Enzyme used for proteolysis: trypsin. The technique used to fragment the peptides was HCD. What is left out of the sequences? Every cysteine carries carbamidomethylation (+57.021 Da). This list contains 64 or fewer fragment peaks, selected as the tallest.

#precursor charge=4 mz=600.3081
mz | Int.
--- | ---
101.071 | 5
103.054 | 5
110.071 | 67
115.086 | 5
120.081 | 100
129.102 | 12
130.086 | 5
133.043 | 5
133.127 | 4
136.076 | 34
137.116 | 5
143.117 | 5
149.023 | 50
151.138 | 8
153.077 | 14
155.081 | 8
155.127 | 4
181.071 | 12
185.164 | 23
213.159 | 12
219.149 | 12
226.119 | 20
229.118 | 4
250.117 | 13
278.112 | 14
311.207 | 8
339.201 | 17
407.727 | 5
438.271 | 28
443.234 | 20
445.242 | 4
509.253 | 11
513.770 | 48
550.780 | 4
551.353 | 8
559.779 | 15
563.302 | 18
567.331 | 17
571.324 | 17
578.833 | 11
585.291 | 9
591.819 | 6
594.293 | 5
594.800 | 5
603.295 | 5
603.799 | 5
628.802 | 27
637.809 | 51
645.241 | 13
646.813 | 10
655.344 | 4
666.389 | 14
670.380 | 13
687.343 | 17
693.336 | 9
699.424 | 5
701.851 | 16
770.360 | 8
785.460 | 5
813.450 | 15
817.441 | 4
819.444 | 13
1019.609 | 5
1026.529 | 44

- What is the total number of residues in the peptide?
  The peptide is 22 residues long.

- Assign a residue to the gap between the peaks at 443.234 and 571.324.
  The two peaks differ by 128.090; this matches lysine (K), residue mass 128.095.

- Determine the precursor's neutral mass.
  Neutral mass = 4 × (m/z − 1.00728) = 2397.203 Da.

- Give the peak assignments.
  443.234 is y4, 571.324 is y5, 699.424 is y6, 407.727 is y7(2+), 1026.529 is y9, 513.770 is y9(2+), 563.302 is y10(2+), 701.851 is y12(2+), 687.343 is y18(3+), 155.081 is b2, 226.119 is b3, 339.201 is b4, 438.271 is b5, 551.353 is b6, 693.336 is y12-NH3(2+), 311.207 is a4, 133.043 is C(cam) immonium, 136.076 is Y immonium

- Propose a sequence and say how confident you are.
  PGAIVIDCGINYVPDDKKPNGR (very high, 99%)